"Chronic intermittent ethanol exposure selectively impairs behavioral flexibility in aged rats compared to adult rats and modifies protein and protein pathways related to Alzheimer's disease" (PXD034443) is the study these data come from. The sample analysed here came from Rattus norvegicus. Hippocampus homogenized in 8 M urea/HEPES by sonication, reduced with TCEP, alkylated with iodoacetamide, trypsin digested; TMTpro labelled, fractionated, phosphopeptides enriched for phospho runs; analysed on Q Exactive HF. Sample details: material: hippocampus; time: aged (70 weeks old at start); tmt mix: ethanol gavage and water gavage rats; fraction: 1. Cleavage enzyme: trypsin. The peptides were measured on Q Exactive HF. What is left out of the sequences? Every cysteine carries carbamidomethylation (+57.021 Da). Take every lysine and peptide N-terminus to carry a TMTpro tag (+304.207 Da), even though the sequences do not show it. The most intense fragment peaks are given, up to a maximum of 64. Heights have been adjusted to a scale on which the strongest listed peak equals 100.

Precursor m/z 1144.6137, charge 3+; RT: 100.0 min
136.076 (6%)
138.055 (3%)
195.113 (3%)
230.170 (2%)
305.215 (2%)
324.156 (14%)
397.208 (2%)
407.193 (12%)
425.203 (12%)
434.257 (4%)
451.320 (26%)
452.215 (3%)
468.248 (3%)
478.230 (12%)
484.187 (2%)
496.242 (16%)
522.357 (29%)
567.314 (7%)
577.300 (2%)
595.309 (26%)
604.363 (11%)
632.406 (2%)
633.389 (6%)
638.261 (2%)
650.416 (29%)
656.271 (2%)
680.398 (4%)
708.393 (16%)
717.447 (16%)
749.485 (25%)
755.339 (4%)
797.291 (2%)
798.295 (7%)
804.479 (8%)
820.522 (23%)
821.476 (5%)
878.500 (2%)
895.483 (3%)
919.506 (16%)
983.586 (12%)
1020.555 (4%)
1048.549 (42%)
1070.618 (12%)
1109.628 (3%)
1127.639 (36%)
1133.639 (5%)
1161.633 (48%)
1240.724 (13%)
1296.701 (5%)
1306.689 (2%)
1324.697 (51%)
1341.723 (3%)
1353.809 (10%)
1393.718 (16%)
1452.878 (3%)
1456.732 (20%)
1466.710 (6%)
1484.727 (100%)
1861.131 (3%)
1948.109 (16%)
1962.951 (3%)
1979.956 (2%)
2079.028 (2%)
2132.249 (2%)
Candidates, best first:
1. EGILSDEIYCPPETAVLLGSYAVQAK 0.99
PTMs: only the fixed ones
Molecular formula: C142[13C]14H249N31[15N]4O48S
Theoretical neutral mass: 3430.8191 Da
Mass error: +0.0 ppm
Matched intensity: 85%
Cleavages seen: 20 of 25
Taxon: Rattus norvegicus
Observed mass: 3430.819 Da
Stretches of unproven order: G2-I3, P11-A15
What each peak is: 451.32 (y1+); 522.36 (y2+); 650.42 (y3+); 749.49 (y4+); 820.52 (y5+); 983.59 (y6+); 1070.62 (y7+); 1127.64 (y8+); 1240.72 (y9+); 1353.81 (y10+); 1452.88 (y11+); 1948.11 (y16+); 434.26 (b1+); 604.36 (b3+); 717.45 (b4+); 804.48 (b5+); 919.51 (b6+); 1048.55 (b7+); 1161.63 (b8+); 1324.70 (b9+); 1484.73 (b10+); 1979.96 (b15+); 2079.03 (b16+); 632.41 (y3-H2O+); 633.39 (y3-NH3+); 1109.63 (y8-H2O+); 1306.69 (b9-H2O+); 1466.71 (b10-H2O+); 1020.56 (a7+); 1133.64 (a8+); 1296.70 (a9+); 1456.73 (a10+); 195.11 (internal-PP); 324.16 (internal-PPE); 425.20 (internal-PPET); 484.19 (internal-CPPE); 496.24 (internal-PPETA); 595.31 (internal-PPETAV); 136.08 (imm Y); 305.22 (intact tag)